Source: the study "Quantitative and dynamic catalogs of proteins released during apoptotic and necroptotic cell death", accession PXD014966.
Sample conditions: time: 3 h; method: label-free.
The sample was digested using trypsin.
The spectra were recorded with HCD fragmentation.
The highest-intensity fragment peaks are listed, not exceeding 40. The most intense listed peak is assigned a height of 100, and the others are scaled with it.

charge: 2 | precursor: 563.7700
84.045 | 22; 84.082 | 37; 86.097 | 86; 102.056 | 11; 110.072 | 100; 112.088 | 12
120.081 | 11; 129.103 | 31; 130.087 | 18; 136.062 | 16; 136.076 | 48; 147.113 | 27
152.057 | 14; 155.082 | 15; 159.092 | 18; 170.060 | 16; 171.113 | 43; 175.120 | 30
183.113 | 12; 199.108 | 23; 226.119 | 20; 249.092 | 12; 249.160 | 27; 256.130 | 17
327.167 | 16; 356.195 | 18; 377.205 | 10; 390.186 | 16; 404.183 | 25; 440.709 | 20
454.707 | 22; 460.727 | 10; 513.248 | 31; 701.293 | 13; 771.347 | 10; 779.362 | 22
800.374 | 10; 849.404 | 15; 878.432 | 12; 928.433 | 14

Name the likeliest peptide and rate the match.
TPGAVNAC[Carbamidomethyl]HLS
Reliability: secure

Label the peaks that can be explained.
356.195 is y3; 800.374 is y7; 928.433 is y9; 513.248 is y10(2+); 199.108 is b2; 256.130 is b3; 327.167 is b4; 771.347 is b8; 454.707 is b9(2+); 171.113 is a2; 155.082 is int PG; 226.119 is int PGA; 86.097 is Imm-L/I; 110.072 is Imm-H

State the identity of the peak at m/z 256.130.
m/z 256.130, ion b3, the first 3 residues (TPG), charge 1+.

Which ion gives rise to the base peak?
m/z 110.072 = Imm-H; the immonium ion of histidine.

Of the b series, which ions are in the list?
b2, b3, b4, b8 and b9.

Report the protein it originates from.
Lysozyme C (LYZ, P61626), residues 88 to 98.